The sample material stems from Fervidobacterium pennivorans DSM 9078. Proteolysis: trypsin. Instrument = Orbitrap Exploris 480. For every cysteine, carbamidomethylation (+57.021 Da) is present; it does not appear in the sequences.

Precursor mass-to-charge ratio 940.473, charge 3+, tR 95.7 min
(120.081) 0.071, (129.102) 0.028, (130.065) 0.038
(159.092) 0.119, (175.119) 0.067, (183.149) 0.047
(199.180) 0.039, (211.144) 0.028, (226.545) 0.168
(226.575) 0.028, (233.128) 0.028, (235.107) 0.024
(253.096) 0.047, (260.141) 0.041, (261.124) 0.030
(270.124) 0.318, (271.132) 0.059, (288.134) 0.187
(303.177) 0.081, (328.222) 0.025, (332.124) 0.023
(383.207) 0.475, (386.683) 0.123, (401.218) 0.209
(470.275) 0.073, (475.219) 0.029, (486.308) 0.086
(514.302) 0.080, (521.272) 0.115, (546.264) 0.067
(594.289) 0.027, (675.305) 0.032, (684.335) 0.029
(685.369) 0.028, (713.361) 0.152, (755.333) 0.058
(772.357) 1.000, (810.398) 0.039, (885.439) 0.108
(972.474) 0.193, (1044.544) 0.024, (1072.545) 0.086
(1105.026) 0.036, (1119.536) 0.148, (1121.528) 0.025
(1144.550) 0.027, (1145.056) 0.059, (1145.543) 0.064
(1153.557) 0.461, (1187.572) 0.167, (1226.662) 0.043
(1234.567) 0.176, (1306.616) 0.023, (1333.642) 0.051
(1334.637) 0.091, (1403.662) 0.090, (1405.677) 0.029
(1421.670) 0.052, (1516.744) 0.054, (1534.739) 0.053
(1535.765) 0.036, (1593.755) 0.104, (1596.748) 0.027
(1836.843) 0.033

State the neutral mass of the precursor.
(m/z − 1.00728) × 3 = 2818.397 Da.

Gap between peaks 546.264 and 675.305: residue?
Gap of 129.041 observed, consistent with residue mass 129.043 for glutamate (E).

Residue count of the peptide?
Residues: 23.

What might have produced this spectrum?
WTIIPPFKNEPYVDFSIPENEQR
Confidence: 0.99

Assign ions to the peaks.
  120.08 immonium F
  159.09 immonium W
  175.12 y1
  183.15 internal IP-CO
  211.14 internal IP
  233.13 internal PY-CO
  235.11 internal FS
  260.14 a2
  261.12 internal PY
  270.12 b2-H2O
  288.13 b2
  303.18 y2
  328.22 internal TII
  383.21 b3-H2O
  386.68 y6^2
  401.22 b3
  470.28 internal PPFK
  475.22 internal PYVD
  486.31 a4
  514.30 b4
  546.26 y4
  675.31 y5
  713.36 internal PPFKNE
  755.33 y6-NH3
  772.36 y6
  885.44 y7
  972.47 y8
  1105.03 y18^2
  1119.54 y9
  1144.55 y19-H2O^2
  1145.06 y19-H2O^2 M+1
  1153.56 y19^2
  1226.66 b10
  1234.57 y10
  1333.64 y11
  1593.76 y13
  1836.84 y15

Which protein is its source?
L-glutamate gamma-semialdehyde dehydrogenase (Ferpe_1995, H9UEV0), residues 7 to 29.

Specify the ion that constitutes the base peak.
Identity of m/z 772.357: y6 - the last 6 residues (PENEQR), charge 1+.